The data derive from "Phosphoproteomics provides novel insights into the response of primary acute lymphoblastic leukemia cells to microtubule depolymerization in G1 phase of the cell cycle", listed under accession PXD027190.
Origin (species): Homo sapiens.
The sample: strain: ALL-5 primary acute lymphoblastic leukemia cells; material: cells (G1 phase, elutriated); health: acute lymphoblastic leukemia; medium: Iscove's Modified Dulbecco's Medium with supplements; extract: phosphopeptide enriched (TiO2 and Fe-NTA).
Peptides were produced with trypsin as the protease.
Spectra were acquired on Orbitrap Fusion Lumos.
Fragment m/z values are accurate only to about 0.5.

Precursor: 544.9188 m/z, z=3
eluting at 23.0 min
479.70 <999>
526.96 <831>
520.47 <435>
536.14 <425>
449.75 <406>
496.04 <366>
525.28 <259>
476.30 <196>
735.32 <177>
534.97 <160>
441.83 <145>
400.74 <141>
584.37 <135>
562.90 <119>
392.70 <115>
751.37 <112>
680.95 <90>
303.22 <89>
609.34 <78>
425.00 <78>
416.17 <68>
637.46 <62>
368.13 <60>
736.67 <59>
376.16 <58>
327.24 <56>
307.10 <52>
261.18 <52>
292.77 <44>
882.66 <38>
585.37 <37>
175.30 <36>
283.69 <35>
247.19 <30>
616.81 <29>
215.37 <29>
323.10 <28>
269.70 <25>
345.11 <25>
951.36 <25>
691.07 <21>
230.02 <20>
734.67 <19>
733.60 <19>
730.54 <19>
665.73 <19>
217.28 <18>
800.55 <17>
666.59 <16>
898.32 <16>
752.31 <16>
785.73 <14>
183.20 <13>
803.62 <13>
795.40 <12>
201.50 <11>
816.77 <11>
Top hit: (+229.16)-GLS(+79.97)PAM(+15.99)S(+79.97)PALQR
Certainty: 99%
Mods: a TMT 6/10/11-plex tag on the N-terminus, phosphorylation on S3, oxidation on M6 and phosphorylation on S7
Formula: C60[13C]4H112N17[15N]O25P2S
Theoretical neutral mass: 1631.7347 Da
Precursor error: -0.0 ppm
Intensity explained: 32%
Protein: Splicing factor ESS-2 homolog (ESS2, Q96DF8)
Annotated peaks:
- 303.22: y2 +QR
- 416.17: y3 +L
- 584.37: y5 +PA
- 292.77: y5++
- 751.37: y6 +S(+79.97)
- 376.16: y6++
- 449.75: y7++ +M(+15.99)
- 735.32: b5
- 441.83: b6++ +M(+15.99)
- 609.34: b9++ +S(+79.97)PA
- 327.24: y6-H3PO4++
- 400.74: y7-H3PO4++
- 637.46: b5-H3PO4
- 392.70: b6-H3PO4++
- 616.81: b10-H3PO4++
- 680.95: b11-H3PO4++
- 476.30: b7-H3PO4++ or y8-H2O++
- 585.37: y5 13C
- 752.31: y6 13C